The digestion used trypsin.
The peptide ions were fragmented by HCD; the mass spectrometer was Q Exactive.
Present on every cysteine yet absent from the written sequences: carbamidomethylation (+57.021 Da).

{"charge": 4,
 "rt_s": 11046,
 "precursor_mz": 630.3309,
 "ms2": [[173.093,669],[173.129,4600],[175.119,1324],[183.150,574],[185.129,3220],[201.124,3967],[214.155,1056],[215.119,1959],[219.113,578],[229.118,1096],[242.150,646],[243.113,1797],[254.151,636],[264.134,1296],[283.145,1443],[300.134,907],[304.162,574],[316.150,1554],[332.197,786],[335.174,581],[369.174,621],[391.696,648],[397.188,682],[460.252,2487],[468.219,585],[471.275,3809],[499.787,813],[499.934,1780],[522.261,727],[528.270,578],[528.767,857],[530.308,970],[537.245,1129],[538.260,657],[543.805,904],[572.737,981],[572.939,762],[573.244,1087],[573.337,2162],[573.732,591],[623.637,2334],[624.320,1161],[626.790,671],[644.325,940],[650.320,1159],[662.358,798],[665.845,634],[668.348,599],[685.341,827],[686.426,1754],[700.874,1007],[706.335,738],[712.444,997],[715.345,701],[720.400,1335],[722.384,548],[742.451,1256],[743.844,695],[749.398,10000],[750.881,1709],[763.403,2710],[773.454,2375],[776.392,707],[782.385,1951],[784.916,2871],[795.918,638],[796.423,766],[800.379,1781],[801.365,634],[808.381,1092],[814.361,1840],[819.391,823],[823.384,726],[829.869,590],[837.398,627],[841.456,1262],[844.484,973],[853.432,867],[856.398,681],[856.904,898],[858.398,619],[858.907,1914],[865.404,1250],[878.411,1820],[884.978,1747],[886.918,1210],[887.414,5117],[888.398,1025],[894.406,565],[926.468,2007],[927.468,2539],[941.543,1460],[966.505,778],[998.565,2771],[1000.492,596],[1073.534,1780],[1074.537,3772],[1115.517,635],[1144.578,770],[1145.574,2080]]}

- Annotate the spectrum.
  720.400,y6+
644.325,y11++
700.874,y12++ +L
749.398,y13++ +P
499.934,y13+++
784.916,y14++ +A
841.456,y15++ +L
884.978,y16++ +S
966.505,y17++ +Y
668.348,y18+++ +A
201.124,b2+ +SL
316.150,b3+ +D
837.398,b8+
173.093,y3-H2O++
819.391,b8-H2O+
173.129,a2+

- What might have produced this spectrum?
    SLDISAYSLAPLCAHAKPLFSEK	very high

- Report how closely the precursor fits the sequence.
  Against the calculated m/z of 630.3307, the error is +0.3 ppm.